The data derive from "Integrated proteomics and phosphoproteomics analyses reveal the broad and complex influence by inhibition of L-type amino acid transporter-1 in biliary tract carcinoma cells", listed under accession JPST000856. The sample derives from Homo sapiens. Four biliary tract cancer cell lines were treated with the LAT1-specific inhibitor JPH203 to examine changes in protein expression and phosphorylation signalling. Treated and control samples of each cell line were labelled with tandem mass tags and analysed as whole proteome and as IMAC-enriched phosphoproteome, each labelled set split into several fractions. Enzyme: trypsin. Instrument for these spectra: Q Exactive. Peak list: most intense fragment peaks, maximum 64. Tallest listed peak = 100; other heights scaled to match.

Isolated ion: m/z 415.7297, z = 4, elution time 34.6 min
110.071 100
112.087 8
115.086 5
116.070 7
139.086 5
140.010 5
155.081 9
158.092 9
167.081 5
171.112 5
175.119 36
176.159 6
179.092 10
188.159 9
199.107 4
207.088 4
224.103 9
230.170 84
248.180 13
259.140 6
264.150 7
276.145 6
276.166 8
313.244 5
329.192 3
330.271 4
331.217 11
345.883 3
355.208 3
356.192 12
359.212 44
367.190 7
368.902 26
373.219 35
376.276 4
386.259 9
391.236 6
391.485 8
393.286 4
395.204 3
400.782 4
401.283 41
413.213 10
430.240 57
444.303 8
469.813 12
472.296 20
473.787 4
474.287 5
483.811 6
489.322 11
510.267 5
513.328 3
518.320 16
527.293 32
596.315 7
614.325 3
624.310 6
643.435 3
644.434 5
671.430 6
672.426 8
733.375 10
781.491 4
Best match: (tmt)-EIK(tmt)HS(ph)PGPTR, probability 99%
Modifications: a TMT 6/10/11-plex tag on the N-terminus, a TMT 6/10/11-plex tag on K3 and phosphorylation on S5
Chemical formula: C64[13C]8H121N18[15N]2O22P
Theoretical neutral mass: 1658.8911 Da
Error: -0.8 ppm
Explained intensity: 69%
Source protein: Optineurin (OPTN, Q96CV9)
Location: 194-203
Observed mass: 1658.890 Da
Order not fixed by the main ion series: K3-H4
Fragment assignments:
110.071 100 immonium H
112.087 8 immonium R-NH3
115.086 5 ?
116.070 7 ?
139.086 5 ?
140.010 5 ?
155.081 9 int PG
158.092 9 y1-NH3
167.081 5 ?
171.112 5 int PT-CO
175.119 36 y1
176.159 6 ?
179.092 10 ?
188.159 9 ?
199.107 4 int PT
207.088 4 ?
224.103 9 ?
230.170 84 tag ion
248.180 13 ?
259.140 6 y2-NH3
264.150 7 y5 2+
276.145 6 ?
276.166 8 y2
313.244 5 ?
329.192 3 ?
330.271 4 ?
331.217 11 a1
345.883 3 ?
355.208 3 y3-H2O
356.192 12 y3-NH3
359.212 44 b1
367.190 7 y7-H3PO4 2+
368.902 26 ?
373.219 35 y3
376.276 4 ?
386.259 9 ?
391.236 6 parent-H3PO4 4+
391.485 8 parent-H3PO4 4+ iso1
393.286 4 ?
395.204 3 ?
400.782 4 ?
401.283 41 ?
413.213 10 y4-NH3
430.240 57 y4
444.303 8 a2
469.813 12 ?
472.296 20 b2
473.787 4 ?
474.287 5 ?
483.811 6 b4 2+
489.322 11 ?
510.267 5 y5-NH3
513.328 3 ?
518.320 16 b5-H3PO4 2+
527.293 32 y5
596.315 7 y6-H3PO4
614.325 3 ?
624.310 6 ?
643.435 3 ?
644.434 5 ?
671.430 6 ?
672.426 8 ?
733.375 10 y7-H3PO4
781.491 4 ?